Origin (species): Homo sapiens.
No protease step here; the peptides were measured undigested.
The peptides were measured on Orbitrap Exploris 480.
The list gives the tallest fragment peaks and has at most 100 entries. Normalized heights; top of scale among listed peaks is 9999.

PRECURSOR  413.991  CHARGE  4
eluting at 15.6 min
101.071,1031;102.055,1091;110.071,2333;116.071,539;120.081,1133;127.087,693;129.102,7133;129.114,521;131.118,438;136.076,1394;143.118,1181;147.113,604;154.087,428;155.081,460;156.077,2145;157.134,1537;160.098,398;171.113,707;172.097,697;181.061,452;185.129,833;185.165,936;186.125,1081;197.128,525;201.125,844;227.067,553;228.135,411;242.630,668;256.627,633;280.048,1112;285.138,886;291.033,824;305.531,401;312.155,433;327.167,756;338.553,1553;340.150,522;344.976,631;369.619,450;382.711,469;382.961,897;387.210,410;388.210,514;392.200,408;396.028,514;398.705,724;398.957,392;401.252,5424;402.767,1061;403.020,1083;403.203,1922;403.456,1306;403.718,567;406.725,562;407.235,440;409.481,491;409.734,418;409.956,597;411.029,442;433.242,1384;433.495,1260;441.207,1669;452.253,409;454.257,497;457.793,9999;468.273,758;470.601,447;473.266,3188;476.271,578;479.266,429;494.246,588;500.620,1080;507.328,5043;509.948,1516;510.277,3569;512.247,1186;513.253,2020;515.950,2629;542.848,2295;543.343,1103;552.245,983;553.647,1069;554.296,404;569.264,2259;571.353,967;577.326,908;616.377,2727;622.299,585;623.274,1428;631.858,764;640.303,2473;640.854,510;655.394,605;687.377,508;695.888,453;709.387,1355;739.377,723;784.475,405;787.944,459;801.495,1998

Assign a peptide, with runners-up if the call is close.
[-17.0265]-QSKNAGAVIGKGGKNIK (very high)

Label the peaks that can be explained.
457.79 y(9)(2+); 129.10 y(1)-H2O; 401.25 y(8)(2+); 507.33 y(10)(2+); 616.38 y(6); 640.30 b(7); 542.85 y(11)(2+); 569.26 b(6); 801.50 y(8); 441.21 b(4); 338.55 y(10)(3+); 623.27 b(7)-NH3; 512.25 b(5); 143.12 internal-AV-CO; 186.13 internal-GK; 101.07 immonium Q; 552.25 b(6)-NH3; 571.35 y(12)(2+); 285.14 b(6)(2+); 327.17 b(3); 739.38 b(8); 171.11 internal-AV; 256.63 b(5)(2+); 147.11 y(1); 622.30 b(7)-H2O; 155.08 b(3)-H2O(2+); 181.06 b(2)-H2O; 409.73 prec-NH3(4+); 228.14 internal-NI; 784.48 y(8)-NH3; 305.53 y(9)(3+)

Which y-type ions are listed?
y1, y6, y8, y9, y10, y11 and y12.

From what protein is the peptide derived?
Heterogeneous nuclear ribonucleoprotein K (HNRNPK, P61978), residues 50 to 66.

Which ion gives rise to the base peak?
At m/z 457.793: y(9)(2+), corresponding to the last 9 residues (IGKGGKNIK), charge 2+.